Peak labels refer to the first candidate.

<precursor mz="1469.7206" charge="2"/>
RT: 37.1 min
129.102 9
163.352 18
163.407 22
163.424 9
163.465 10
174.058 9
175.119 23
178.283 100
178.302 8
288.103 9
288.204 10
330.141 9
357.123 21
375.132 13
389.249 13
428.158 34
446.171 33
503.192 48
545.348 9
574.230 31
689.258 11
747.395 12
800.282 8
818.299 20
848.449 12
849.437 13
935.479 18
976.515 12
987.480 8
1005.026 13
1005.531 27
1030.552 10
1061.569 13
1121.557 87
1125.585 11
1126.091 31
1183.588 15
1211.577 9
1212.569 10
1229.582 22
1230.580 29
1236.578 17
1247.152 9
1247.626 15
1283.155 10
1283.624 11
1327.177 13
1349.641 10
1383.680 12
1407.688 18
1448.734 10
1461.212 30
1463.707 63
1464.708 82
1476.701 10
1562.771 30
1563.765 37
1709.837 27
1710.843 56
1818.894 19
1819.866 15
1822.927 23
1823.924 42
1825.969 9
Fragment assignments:
174.058: b1
175.119: y1
288.103: b2
288.204: y2
330.141: int NSAG
357.123: b3-H2O
375.132: b3
389.249: y3
428.158: b4-H2O
446.171: b4
503.192: b5
574.230: b6
689.258: b7
747.395: y6
800.282: b8-H2O
818.299: b8
848.449: y7
935.479: y8
1121.557: y9
1125.585: y20++
1211.577: b12-H2O
1212.569: b12-NH3
1229.582: b12
1230.580: b12 isotope
1236.578: y10
1247.152: y23++
1461.212: p-NH3++
1463.707: y13
1464.708: y13 isotope
1562.771: y14
1563.765: y14 isotope
1709.837: y15
1822.927: y16
1823.924: y16 isotope
Proposed peptide: [Acetyl]-MNSAGADEIGKLFVGGLDWSTTQETLR
Probability: 99%
Next best: none
Elemental formula: C127H200N34O44S
Mass error: +3.0 ppm
Bonds covered: 20 of 26
Observed mass: 2937.427 Da

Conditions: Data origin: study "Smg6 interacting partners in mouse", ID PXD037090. Sample organism: Mus musculus. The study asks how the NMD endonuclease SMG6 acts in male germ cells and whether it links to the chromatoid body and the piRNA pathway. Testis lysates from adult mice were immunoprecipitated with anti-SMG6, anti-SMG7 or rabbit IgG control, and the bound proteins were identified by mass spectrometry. Experimental condition: material: chromatoid body from testis; genotype: Smg6 germ-cell conditional knockout (Ngn3-Cre); extract: DDX4 immunoprecipitation (chromatoid body isolation). Digestion of the proteins employed trypsin. The instrument was LTQ Orbitrap Elite, and the fragmentation method was HCD.